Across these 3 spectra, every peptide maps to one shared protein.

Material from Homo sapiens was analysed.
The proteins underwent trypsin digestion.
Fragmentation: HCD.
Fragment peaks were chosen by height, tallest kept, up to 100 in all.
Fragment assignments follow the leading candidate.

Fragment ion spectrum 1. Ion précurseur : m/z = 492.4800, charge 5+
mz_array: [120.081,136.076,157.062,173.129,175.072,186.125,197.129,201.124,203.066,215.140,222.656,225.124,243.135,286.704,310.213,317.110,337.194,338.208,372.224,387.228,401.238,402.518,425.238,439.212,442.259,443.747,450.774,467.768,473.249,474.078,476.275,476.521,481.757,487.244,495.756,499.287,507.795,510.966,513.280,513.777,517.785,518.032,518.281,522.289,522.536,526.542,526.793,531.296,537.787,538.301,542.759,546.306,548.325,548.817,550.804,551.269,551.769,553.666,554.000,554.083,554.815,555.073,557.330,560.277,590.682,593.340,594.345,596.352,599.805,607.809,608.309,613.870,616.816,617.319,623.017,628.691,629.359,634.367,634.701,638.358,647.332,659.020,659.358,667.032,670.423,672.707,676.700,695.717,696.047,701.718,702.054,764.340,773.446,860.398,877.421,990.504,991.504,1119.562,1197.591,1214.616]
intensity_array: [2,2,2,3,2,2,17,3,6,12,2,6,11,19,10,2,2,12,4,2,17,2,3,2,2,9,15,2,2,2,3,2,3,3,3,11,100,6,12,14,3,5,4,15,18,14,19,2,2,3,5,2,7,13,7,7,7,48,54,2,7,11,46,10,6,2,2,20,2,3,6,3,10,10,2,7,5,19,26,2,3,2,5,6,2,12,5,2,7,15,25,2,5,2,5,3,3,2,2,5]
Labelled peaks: 286.70 y4²⁺, 401.24 y6²⁺, 450.77 y7²⁺, 507.80 y8²⁺, 557.33 y9²⁺, 613.87 y10²⁺, 553.67 y13³⁺, 596.35 y14³⁺, 634.37 y15³⁺, 672.71 y16³⁺, 701.72 y17³⁺, 243.14 b2, 560.28 b9²⁺, 616.82 b10²⁺, 442.26 y7-NH3²⁺, 499.29 y8-NH3²⁺, 548.33 y9-H2O²⁺, 548.82 y9-NH3²⁺, 225.12 b2-H2O, 338.21 b3-H2O, 425.24 b4-H2O, 551.27 b9-H2O²⁺, 551.77 b9-NH3²⁺, 1214.62 b10-H2O, 607.81 b10-H2O²⁺, 608.31 b10-NH3²⁺, 215.14 a2, 173.13 int. IS-CO, 175.07 int. SD-CO, 201.12 int. IS, 203.07 int. SD, 317.11 int. SDN, 136.08 imm(Y), 554.00 y13³⁺+i, 617.32 b10²⁺+i, 634.70 y15³⁺+i, 702.05 y17³⁺+i
Candidate sequences: {"ELISDNQYRLIVNVNDLRRK": "strong, 90%"}

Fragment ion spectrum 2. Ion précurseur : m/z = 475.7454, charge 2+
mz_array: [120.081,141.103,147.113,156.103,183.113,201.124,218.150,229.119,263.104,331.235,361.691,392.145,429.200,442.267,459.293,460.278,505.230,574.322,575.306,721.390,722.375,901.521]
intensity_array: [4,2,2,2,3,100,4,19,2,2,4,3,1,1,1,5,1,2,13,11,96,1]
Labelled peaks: 147.11 y1, 218.15 y2, 331.24 y3, 460.28 y4, 575.31 y5, 722.38 y6, 361.69 y6²⁺, 229.12 b2, 442.27 y4-H2O, 201.12 a2, 263.10 int. FD, 392.15 int. FDQ(deam), 429.20 int. DQ(deam)LA, 505.23 int. IFDQ(deam), 120.08 imm(F)
Candidate sequences: {"DIFDQ(deam)LAK": "very strong, 99%"}

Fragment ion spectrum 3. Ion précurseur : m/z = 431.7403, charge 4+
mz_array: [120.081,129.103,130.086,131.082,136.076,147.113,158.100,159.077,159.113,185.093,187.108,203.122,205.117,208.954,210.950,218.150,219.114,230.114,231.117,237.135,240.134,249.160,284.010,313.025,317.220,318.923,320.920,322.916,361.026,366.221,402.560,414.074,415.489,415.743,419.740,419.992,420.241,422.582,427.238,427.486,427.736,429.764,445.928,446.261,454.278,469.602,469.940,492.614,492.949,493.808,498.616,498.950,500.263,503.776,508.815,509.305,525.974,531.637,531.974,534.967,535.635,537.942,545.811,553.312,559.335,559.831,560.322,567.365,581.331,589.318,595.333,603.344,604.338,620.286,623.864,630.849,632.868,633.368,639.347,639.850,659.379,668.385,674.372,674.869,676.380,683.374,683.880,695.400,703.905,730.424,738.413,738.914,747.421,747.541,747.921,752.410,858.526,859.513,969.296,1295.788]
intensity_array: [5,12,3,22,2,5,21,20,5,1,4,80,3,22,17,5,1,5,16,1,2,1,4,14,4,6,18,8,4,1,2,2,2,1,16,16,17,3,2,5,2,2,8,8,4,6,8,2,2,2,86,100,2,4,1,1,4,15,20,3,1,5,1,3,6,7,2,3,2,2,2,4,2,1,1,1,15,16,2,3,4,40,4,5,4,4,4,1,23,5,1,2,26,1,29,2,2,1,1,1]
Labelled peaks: 147.11 y1, 218.15 y2, 317.22 y3, 159.11 y3²⁺, 454.28 y4, 567.37 y5, 730.42 y6, 858.53 y7, 429.76 y7²⁺, 493.81 y8²⁺, 559.34 y9²⁺, 632.87 y10²⁺, 668.39 y11²⁺, 445.93 y11³⁺, 703.91 y12²⁺, 469.60 y12³⁺, 747.42 y13²⁺, 498.62 y13³⁺, 531.64 y14³⁺, 231.12 b2, 129.10 y1-H2O, 130.09 y1-NH3, 695.40 y12-NH3²⁺, 738.41 y13-H2O²⁺, 738.91 y13-NH3²⁺, 203.12 a2, 427.24 prec-H2O⁴⁺, 427.49 prec-NH3⁴⁺, 131.08 int. SA-CO, 159.08 int. SA, 187.11 int. VS, 219.11 int. AF, 230.11 int. SAA, 237.14 int. HV, 120.08 imm(F), 136.08 imm(Y), 427.74 prec-NH3⁴⁺+i, 446.26 y11³⁺+i, 469.94 y12³⁺+i, 498.95 y13³⁺+i, 531.97 y14³⁺+i, 633.37 y10²⁺+i, 747.92 y13²⁺+i
Candidate sequences: {"MVSAAFMKKYIHVAK": "very strong, 99%"}

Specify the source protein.
DNA replication licensing factor MCM3 (MCM3, P25205).

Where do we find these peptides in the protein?
ELISDNQYRLIVNVNDLRRK (38-57), DIFDQLAK (294-301), MVSAAFMKKYIHVAK (562-576).

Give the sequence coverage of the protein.
Coverage: 43 of 808 residues, 5%.